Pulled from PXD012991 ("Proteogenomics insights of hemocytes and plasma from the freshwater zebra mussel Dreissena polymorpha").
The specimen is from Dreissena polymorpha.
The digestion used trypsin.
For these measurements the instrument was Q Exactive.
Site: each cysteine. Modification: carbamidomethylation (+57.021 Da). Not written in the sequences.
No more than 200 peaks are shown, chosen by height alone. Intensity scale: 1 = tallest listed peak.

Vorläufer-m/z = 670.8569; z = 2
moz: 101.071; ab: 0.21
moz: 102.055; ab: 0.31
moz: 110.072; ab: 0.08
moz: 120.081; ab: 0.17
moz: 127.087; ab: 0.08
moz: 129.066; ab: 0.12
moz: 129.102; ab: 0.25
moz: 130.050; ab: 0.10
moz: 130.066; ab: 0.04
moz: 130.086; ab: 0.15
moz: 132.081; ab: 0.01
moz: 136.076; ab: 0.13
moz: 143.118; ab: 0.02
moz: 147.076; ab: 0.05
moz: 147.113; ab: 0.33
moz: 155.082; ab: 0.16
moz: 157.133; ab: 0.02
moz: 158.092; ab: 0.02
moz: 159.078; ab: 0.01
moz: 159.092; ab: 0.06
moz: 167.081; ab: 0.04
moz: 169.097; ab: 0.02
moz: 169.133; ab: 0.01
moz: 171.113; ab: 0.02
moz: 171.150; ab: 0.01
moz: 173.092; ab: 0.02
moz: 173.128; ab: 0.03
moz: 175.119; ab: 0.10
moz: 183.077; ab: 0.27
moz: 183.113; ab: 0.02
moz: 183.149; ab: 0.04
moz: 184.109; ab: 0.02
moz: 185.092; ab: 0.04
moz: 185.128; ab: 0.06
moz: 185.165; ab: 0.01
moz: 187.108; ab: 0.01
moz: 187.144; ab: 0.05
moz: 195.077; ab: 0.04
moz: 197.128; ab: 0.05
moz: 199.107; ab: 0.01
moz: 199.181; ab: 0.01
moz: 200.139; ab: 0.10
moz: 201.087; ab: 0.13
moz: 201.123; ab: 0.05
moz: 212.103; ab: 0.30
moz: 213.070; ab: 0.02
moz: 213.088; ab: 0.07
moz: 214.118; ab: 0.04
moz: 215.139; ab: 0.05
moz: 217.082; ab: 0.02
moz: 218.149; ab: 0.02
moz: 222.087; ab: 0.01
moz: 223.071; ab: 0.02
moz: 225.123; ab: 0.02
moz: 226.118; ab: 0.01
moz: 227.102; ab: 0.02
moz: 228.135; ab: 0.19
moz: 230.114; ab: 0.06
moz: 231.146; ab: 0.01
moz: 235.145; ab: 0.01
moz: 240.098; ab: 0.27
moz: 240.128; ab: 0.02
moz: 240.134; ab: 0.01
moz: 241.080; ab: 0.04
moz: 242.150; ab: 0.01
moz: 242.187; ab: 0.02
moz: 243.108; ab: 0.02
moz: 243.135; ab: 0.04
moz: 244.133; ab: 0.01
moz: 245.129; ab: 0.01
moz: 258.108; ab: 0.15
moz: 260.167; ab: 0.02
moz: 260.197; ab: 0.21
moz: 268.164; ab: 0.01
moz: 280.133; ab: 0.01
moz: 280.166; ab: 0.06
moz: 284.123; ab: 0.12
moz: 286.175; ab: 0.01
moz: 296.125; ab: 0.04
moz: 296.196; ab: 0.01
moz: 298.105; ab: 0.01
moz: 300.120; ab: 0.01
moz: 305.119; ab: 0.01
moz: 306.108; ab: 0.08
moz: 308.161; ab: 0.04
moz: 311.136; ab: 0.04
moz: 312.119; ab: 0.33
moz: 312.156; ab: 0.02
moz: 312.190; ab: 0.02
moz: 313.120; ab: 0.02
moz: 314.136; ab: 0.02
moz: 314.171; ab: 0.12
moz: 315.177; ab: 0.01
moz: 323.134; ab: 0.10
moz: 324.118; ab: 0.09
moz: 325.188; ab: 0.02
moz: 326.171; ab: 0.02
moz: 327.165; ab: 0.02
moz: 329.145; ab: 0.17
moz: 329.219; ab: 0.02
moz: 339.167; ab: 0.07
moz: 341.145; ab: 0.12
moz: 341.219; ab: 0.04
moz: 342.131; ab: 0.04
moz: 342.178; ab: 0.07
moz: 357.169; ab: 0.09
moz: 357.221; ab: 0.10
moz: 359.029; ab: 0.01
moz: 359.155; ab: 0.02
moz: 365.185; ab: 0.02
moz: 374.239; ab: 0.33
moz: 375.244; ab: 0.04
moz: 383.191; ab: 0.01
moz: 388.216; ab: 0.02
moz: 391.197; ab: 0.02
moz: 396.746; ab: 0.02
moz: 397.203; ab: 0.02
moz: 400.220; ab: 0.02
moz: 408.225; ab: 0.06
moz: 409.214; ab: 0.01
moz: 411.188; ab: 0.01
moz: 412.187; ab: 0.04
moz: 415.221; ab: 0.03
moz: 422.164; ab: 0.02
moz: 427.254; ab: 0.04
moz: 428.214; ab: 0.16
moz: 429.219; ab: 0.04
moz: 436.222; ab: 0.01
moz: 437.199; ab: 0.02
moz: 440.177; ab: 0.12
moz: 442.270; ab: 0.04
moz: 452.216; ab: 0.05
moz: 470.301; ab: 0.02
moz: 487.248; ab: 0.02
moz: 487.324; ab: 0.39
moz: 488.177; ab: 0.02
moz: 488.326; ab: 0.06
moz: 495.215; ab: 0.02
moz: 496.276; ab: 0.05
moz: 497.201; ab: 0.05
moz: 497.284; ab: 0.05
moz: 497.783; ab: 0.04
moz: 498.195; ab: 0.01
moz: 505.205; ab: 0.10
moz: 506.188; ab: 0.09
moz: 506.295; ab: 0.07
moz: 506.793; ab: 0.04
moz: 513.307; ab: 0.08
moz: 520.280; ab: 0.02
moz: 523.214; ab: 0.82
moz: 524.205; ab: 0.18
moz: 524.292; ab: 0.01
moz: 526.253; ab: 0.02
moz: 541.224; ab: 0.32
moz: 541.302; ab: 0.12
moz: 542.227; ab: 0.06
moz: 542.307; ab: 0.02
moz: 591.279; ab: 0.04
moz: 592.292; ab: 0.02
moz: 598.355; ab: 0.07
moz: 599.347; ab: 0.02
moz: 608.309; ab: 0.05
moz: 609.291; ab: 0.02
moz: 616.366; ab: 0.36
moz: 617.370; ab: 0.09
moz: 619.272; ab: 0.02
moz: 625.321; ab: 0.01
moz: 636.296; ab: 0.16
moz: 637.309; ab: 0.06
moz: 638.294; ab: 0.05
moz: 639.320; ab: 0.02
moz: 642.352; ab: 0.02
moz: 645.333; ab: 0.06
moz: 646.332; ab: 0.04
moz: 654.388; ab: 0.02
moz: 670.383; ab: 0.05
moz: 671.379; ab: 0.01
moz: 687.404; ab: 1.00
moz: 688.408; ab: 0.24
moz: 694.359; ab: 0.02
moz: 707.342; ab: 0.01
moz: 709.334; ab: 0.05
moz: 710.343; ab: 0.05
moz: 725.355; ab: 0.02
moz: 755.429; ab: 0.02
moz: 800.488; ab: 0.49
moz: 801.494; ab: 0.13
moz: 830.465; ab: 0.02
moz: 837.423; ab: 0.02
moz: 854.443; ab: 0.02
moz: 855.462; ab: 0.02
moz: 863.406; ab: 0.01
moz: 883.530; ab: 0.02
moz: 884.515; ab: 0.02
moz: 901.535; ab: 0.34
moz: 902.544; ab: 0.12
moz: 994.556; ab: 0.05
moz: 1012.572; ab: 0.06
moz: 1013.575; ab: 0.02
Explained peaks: y1+ +K at 147.113; y2+ +I at 260.197; y3+ +N at 374.239; y4+ +L at 487.324; y5+ +E at 616.366; y6+ +A at 687.404; y7+ +L at 800.488; y8+ +T at 901.535; b2+ +[Gln->pyro-Glu]-QA at 183.077; b3+ +E at 312.119; b4+ +Q at 440.177; b5+ +T at 541.224; y1-H2O+ at 129.102; y1-NH3+ at 130.086; y2-H2O+ at 242.187; y4-NH3+ at 470.301; y5-H2O+ at 598.355; y8-H2O+ at 883.530; y8-NH3+ at 884.515; y8-H2O++ at 442.270; y9-NH3+ at 1012.572; y9-H2O++ at 506.295; b4-H2O+ at 422.164; b5-H2O+ at 523.214; b6-H2O+ at 636.296; b7-H2O+ at 707.342; a2+ at 155.082; a3+ at 284.123; internal LA-CO at 157.133; internal AE-CO at 173.092; internal LA at 185.128; internal TL-CO at 187.144; internal TL-H2O at 197.128; internal LN-CO at 200.139; internal AE at 201.087; internal QT-H2O at 212.103; internal TL at 215.139; internal EL-H2O at 225.123; internal LN at 228.135; internal QT at 230.114; internal EQ-H2O at 240.098; internal EL at 243.135; internal EQ at 258.108; internal TLA-H2O at 268.164; internal TLA at 286.175; internal AEQ-H2O at 311.136; internal LAE at 314.171; internal AEQ at 329.145; internal EQT-H2O at 341.145; internal LNI at 341.219; internal EQT at 359.155; internal TLAE at 415.221; internal LAEL at 427.254; internal AELN at 428.214; immonium Q at 101.071; immonium E at 102.055; b3+ isotope at 313.120; internal LAE isotope at 315.177; y3+ isotope at 375.244; internal AELN isotope at 429.219; y4+ isotope at 488.326; y9-H2O++ isotope at 506.793; b5+ isotope at 542.227; y5+ isotope at 617.370; y6+ isotope at 688.408; y7+ isotope at 801.494; y8+ isotope at 902.544; y9-NH3+ isotope at 1013.575
Leading candidate: [Gln->pyro-Glu]-QAEQTLAELNIK (0.99)
Modifications: cyclisation to pyroglutamate on the N-terminus | Monoisotopic mass: 1339.6983 Da | Mass error: +0.7 ppm | Intensity explained: 68% | Observed mass: 1339.699 Da | Order not shown by the fragments: Q1-A2